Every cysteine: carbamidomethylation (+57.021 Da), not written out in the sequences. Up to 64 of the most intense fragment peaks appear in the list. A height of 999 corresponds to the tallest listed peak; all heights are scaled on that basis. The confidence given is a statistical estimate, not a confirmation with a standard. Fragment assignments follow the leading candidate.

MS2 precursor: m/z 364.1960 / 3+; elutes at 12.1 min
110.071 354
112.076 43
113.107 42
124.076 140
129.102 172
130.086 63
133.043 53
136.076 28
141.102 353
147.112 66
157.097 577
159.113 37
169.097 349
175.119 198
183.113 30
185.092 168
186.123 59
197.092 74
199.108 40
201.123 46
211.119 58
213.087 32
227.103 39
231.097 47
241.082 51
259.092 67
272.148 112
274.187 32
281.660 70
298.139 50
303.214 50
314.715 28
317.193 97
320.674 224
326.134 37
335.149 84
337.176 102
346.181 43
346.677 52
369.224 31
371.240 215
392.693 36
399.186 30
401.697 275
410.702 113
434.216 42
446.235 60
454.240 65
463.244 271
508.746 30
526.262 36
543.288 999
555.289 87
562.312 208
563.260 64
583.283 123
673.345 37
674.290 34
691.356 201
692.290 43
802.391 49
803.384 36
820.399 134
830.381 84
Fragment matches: H immonium 110.071, y1 175.119, y3 2+ 186.123, b2-NH3 211.119, y2 274.187, y3 371.240, b4 454.240, a5 555.289, b5 583.283
Sequences that fit:
1) ARPEEHPVR, probability 70%
2) something unlisted, probability 30%
Neutral mass: 1089.566 Da

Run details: Sample source (organism): Bos taurus. Recorded for this sample: material: rod outer segment membranes. Protease used: trypsin. For these measurements the instrument was Orbitrap Exploris 480 and fragmentation was done by HCD.